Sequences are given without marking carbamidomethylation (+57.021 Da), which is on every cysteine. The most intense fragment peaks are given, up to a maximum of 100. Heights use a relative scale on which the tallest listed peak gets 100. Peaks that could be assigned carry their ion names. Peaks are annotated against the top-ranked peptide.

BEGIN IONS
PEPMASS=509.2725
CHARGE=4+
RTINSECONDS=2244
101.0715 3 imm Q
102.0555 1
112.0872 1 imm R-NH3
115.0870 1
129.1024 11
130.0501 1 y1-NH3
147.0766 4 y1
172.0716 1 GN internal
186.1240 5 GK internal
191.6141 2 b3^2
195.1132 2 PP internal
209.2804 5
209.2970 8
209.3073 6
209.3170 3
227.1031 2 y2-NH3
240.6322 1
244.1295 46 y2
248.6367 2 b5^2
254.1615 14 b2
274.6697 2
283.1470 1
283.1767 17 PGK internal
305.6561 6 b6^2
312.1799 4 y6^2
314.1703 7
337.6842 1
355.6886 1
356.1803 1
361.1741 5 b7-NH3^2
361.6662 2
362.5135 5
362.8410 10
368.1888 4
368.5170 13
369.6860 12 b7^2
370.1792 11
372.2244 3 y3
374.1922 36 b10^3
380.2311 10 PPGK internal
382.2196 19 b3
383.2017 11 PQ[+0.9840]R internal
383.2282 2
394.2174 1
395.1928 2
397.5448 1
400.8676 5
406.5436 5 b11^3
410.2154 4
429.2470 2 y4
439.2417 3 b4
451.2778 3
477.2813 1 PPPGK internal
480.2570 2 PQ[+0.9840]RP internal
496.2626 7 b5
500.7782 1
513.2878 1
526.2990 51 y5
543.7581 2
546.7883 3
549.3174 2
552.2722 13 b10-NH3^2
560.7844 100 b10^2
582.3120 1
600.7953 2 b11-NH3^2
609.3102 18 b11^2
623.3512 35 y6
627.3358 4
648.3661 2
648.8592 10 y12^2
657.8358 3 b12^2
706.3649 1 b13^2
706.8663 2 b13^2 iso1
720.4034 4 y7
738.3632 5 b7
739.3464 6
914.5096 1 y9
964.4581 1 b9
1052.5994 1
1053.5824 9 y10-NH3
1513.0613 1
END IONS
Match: RPQGGNQPQ[+0.9840]RPPPPPGKPQ [65%]; alternatively RPQGGNQ[+0.9840]PQRPPPPPGKPQ [30%]
The site of the modification is ambiguous.
Measured neutral mass: 2033.061 Da

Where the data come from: The specimen is from Homo sapiens. Experimental condition: material: stimulated saliva; extract: LysC and trypsin digest; method: nano-LC C18 reversed phase, Q Exactive HF, top12 DDA HCD. MS/MS fragmentation: HCD.